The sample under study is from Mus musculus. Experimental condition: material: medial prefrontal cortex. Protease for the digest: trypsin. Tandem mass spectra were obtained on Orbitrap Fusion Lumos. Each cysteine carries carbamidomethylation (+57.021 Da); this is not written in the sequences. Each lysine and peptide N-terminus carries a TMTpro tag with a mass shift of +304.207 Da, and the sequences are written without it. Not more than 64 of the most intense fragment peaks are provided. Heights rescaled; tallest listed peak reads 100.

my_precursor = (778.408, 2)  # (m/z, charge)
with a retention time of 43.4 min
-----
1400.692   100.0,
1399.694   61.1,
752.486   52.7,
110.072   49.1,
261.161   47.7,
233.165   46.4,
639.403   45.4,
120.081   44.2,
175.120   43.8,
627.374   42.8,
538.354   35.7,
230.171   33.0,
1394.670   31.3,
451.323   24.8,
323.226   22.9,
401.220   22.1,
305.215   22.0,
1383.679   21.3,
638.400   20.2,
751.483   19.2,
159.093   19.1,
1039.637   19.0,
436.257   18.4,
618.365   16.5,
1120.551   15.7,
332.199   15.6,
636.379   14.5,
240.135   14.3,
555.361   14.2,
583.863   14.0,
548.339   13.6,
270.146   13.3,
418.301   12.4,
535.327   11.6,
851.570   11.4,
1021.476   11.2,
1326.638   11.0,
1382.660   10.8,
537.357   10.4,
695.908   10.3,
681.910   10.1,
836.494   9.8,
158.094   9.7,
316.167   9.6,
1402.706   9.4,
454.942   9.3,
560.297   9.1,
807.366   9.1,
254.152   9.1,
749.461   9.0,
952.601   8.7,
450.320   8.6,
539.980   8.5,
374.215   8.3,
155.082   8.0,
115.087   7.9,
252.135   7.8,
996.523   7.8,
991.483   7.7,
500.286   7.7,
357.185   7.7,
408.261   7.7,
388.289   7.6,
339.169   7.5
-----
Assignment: MVTISCWAGAR
Reliability: confident, 99%
Modified residues: only the fixed ones | Elemental formula: C61[13C]7H111N17[15N]2O18S2 | Theoretical neutral mass: 1554.7971 Da | Backbone bonds with an ion: 8 of 10 | From protein: Intercellular adhesion molecule 5 (Icam5, Q60625) | Location: 339-349 | Taxon: Mus musculus | Precursor neutral mass: 1554.801 Da
Peaks accounted for: 158.094 y1-NH3; 159.093 imm. W; 175.120 y1; 305.215 cleaved tag; 357.185 y4-NH3; 374.215 y4; 408.261 a1; 436.257 b1; 535.327 b2; 560.297 y5; 618.365 b3-H2O; 636.379 b3; 749.461 b4; 807.366 y7; 836.494 b5; 996.523 b6; 1120.551 y10